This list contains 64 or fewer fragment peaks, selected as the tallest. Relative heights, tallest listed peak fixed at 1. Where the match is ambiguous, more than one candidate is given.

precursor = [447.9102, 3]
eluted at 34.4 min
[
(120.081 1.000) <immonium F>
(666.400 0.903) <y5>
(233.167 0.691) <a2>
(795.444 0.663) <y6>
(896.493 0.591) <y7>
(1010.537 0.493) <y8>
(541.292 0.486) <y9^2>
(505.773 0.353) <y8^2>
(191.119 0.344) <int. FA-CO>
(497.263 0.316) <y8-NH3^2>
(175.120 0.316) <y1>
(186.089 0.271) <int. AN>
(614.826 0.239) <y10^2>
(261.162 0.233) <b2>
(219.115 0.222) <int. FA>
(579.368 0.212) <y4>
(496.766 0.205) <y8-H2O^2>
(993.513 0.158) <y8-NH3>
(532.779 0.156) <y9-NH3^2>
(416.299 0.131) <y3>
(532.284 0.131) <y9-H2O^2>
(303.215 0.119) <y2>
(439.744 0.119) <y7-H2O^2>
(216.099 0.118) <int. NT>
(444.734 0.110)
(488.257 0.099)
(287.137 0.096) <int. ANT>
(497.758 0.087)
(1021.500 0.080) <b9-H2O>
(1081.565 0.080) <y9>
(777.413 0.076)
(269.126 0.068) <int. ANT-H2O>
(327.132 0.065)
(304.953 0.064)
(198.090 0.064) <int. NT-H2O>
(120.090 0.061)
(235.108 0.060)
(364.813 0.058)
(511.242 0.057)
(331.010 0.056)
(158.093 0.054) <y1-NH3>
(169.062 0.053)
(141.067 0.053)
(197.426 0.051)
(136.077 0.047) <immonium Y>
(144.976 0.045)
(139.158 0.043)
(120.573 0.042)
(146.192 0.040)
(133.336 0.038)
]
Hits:
#1 IFANTESYLKR (confident, 99%)
Mods: none | Calculated monoisotopic mass: 1340.7089 Da | Explained intensity: 89% | Bond coverage: 10 of 10 | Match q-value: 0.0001 | Protein: Nuclear cap-binding protein subunit 1 (NCBP1, Q09161) | Position in protein: 195-205 | Taxon: Homo sapiens | Precursor neutral mass: 1340.709 Da

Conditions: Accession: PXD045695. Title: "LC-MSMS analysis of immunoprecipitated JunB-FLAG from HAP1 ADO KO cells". organism=Homo sapiens. Sample details: strain: HAP1; material: cells; genotype: ADO knockout, transfected with JUNB-FLAG plasmid; health: chronic myelogenous leukemia derived cell line; treatment: non-targeting control siRNA; dose: 25 nM siRNA; medium: IMDM; extract: JUNB-FLAG immunoprecipitation (Flag-Trap), Arg-C digest. Instrument = Orbitrap Eclipse; fragmentation = HCD.